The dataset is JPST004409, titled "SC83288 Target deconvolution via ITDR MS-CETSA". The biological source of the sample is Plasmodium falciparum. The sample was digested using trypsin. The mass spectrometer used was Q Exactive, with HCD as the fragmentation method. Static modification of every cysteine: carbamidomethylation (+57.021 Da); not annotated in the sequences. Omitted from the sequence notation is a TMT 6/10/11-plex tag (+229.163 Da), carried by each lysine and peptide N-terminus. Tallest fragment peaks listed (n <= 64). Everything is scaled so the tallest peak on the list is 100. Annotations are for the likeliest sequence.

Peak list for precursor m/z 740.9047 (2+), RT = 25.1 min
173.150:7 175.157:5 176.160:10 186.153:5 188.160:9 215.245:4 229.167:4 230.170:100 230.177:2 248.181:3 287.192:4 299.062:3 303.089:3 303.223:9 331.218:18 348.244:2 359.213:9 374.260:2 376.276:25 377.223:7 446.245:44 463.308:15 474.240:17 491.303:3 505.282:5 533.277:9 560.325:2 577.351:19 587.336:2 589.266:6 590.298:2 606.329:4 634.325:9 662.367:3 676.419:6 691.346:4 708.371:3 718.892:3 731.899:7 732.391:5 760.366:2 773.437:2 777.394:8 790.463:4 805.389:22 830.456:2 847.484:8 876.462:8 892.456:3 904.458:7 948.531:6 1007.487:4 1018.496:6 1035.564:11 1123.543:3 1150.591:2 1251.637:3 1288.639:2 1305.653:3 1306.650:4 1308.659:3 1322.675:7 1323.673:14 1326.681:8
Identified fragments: 376.276 y1 +K | 463.308 y2 +S | 577.351 y3 +N | 676.419 y4 +V | 790.463 y5 +N | 847.484 y6 +G | 948.531 y7 +T | 1035.564 y8 +S | 1150.591 y9 +D | 331.218 b1 +T | 446.245 b2 +D | 533.277 b3 +S | 634.325 b4 +T | 691.346 b5 +G | 805.389 b6 +N | 904.458 b7 +V | 1018.496 b8 +N | 560.325 y3-NH3 | 773.437 y5-NH3 | 830.456 y6-NH3 | 303.223 a1 | 505.282 a3 | 606.329 a4 | 777.394 a6 | 876.462 a7 | 731.899 prec-H2O^2 | 732.391 prec-NH3^2 | 230.170 intact tag
Peptide matches:
1. TDSTGNVNSK (99%)
Modifications: only the fixed ones
Error: +0.9 ppm
Share of listed intensity explained: 68%
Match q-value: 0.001
Organism: Plasmodium falciparum
Order not fixed by the main ion series: none